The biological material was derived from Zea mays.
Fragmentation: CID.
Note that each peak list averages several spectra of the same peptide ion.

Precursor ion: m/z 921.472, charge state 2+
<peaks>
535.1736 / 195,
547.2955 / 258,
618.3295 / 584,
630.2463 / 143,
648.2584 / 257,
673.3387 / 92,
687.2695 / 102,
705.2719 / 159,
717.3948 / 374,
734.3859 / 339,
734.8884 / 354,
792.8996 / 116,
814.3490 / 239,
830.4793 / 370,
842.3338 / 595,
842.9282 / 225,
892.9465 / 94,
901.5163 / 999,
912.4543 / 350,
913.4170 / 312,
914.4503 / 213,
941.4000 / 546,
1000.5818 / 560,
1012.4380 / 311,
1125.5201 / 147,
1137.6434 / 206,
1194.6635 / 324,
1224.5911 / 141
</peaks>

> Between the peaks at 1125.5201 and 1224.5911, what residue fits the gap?
That is a gap of 99.0710, so it matches valine (V) (residue mass 99.0684).

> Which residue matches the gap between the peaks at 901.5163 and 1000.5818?
The two peaks differ by 99.0655; this matches valine (V), residue mass 99.0684.

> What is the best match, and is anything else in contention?
GTTDC(cam)LGHVALVAQLMR (prob. 99%)

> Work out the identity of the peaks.
b(5) = 535.1736, y(4) = 547.2955, y(5) = 618.3295, b(6)-H2O = 630.2463, b(6) = 648.2584, b(7)-H2O = 687.2695, b(7) = 705.2719, y(6) = 717.3948, y(13)(2+) = 734.3859, y(13)(2+) 13C = 734.8884, a(8) = 814.3490, y(7) = 830.4793, b(8) = 842.3338, y(16)(2+) = 892.9465, y(8) = 901.5163, precursor-H2O(2+) = 912.4543, a(9) = 913.4170, b(9) = 941.4000, y(9) = 1000.5818, b(10) = 1012.4380, b(11) = 1125.5201, y(10) = 1137.6434, y(11) = 1194.6635, b(12) = 1224.5911

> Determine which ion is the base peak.
m/z 901.5163, ion y(8), the last 8 residues (ALVAQLMR), charge 1+.

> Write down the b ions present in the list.
b5, b6, b7, b8, b9, b10, b11 and b12.

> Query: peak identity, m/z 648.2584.
You are looking at b(6) at m/z 648.2584, which corresponds to the first 6 residues (GTTDCL), charge 1+.